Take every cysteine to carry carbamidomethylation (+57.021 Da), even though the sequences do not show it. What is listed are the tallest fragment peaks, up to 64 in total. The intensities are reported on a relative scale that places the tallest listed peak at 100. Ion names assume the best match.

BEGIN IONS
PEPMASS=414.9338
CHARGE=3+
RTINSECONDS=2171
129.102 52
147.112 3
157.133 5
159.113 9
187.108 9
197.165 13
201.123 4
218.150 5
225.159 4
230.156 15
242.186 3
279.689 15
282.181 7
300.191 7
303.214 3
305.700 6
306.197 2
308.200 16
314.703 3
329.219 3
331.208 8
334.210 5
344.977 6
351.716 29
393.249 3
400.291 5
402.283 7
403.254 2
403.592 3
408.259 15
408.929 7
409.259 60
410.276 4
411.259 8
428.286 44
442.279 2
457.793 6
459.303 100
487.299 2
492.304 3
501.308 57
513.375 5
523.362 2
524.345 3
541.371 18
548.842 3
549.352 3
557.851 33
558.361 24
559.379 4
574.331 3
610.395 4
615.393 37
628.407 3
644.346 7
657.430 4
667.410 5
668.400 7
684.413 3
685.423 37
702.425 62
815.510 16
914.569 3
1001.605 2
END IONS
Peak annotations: 459.303 (y4), 702.425 (y7), 409.259 (prec-NH3+++), 501.308 (y10++), 129.102 (y1-H2O), 428.286 (b4), 615.393 (y6), 685.423 (b7), 557.851 (y11++), 351.716 (y7++), 541.371 (b5), 815.510 (y8), 308.200 (y6++), 279.689 (y5++), 408.259 (y8++), 230.156 (y4++), 187.108 (internal-SV), 159.113 (internal-SV-CO), 411.259 (b4-NH3), 282.181 (internal-ISV-H2O), 402.283 (y3), 300.191 (internal-ISV), 668.400 (b7-NH3), 408.929 (prec-H2O+++), 457.793 (y9++), 305.700 (b6-H2O++), 400.291 (a4), 513.375 (a5), 667.410 (b7-H2O), 334.210 (b7-H2O++), 225.159 (b2-NH3), 201.123 (internal-IS), 610.395 (b6-H2O), 410.276 (b4-H2O), 657.430 (a7), 242.186 (b2), 628.407 (b6), 524.345 (b5-NH3), 548.842 (b11++), 684.413 (y7-H2O), 303.214 (y2), 314.703 (b6++), 147.112 (y1), 329.219 (b3), 492.304 (y10-H2O++), 442.279 (y4-NH3), 1001.605 (y10), 523.362 (b5-H2O)
Peptide: KISVISGVGVRK
P(correct): 99%
PTMs: none
Monoisotopic mass: 1241.7820 Da
Precursor error: -1.9 ppm
Protein: Elongator complex protein 3 (elp3, O14023)
Protein positions: 515-526
Organism: Schizosaccharomyces pombe
Neutral mass: 1241.780 Da
Order taken from the database: none

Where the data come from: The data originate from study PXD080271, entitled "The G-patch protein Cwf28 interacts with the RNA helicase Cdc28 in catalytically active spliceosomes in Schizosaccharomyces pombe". The sample originates from Schizosaccharomyces pombe. The sample: strain: h- cwf28-TAP::KanMX4; genotype: Cwf28 C-terminally TAP-tagged; material: tandem affinity purification eluate from cells; treatment: bait: Cwf28-TAP; medium: YE + 5S, 32 °C; extract: tandem affinity purification, tryptic digest. The sample was digested using trypsin. Fragmentation by HCD; spectra measured on LTQ Orbitrap Elite.